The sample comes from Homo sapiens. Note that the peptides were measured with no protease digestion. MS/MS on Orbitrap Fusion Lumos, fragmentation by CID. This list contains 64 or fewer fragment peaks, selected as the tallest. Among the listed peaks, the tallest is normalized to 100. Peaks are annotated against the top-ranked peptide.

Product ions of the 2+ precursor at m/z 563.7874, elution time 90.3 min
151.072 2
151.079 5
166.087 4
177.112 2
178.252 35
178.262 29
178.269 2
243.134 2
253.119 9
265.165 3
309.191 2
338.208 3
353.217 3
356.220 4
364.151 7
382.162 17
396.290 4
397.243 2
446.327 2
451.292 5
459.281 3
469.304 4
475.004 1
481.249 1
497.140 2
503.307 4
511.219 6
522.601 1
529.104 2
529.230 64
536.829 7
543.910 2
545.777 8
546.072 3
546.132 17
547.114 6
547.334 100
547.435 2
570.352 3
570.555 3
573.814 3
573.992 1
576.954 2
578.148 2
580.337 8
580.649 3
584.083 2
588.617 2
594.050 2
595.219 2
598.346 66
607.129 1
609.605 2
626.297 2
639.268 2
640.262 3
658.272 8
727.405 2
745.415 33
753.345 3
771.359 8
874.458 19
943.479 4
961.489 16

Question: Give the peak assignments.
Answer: 166.087 y1, 243.134 b2, 253.119 y2, 338.208 b3-18, 356.220 b3, 364.151 y3-18, 382.162 y3, 451.292 b4-18, 469.304 b4, 511.219 y4-18, 529.230 y4, 570.352 a5, 580.337 b5-18, 598.346 b5, 640.262 y5-18, 658.272 y5, 727.405 b6-18, 745.415 b6, 753.345 y6-18, 771.359 y6, 874.458 b7, 943.479 b8-18, 961.489 b8

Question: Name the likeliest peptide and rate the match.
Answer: EIILEFESF
How sure: 0.99
Other contenders: none

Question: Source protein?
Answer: Neuropilin-1 (NRP1, O14786), residues 184 to 192.

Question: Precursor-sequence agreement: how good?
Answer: Error in ppm: +0.8 (calculated m/z 563.7870).

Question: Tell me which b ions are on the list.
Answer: b2, b3, b4, b5, b6, b7 and b8.